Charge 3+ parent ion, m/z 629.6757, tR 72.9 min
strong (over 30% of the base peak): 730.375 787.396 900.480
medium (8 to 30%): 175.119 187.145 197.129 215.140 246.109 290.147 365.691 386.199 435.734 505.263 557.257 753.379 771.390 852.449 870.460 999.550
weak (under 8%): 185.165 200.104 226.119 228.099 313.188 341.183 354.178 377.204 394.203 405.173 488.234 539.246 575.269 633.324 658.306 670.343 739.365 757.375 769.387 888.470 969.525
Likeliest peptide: LTESGSLTVVLGPQQTEK, near certain, 99%
Modified residues: none
Formula: C81H139N21O30
Theoretical neutral mass: 1885.9997 Da
Matched intensity: 75%
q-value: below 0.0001
Taxon: Danio rerio
Neutral mass: 1886.005 Da
Residues whose order the peaks leave open: L1-T2, E3-G5, L7-V9, T16-K18
Fragment ions: 187.145 -> a2, 197.129 -> b2-H2O, 215.140 -> b2, 226.119 -> int(PQ), 354.178 -> int(PQQ), 365.691 -> y6++, 377.204 -> y3, 394.203 -> y7++, 488.234 -> b5, 505.263 -> y4, 557.257 -> b6-H2O, 575.269 -> b6, 633.324 -> y5, 670.343 -> b7-H2O, 730.375 -> y6, 769.387 -> y7-H2O, 771.390 -> b8-H2O, 787.396 -> y7, 870.460 -> b9-H2O, 888.470 -> b9, 900.480 -> y8, 969.525 -> b10-H2O, 999.550 -> y9

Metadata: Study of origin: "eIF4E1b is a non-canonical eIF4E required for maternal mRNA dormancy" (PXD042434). This sample is of Danio rerio origin. Anti-GFP agarose immunoprecipitation from oocyte or embryo lysates, on-bead tryptic digestion; nanoLC (PepMap C18, 120 min gradient) on Orbitrap Exploris 480 or Orbitrap Eclipse with FAIMS, data-dependent acquisition. The proteins had been digested by trypsin. How were the ions fragmented? By HCD.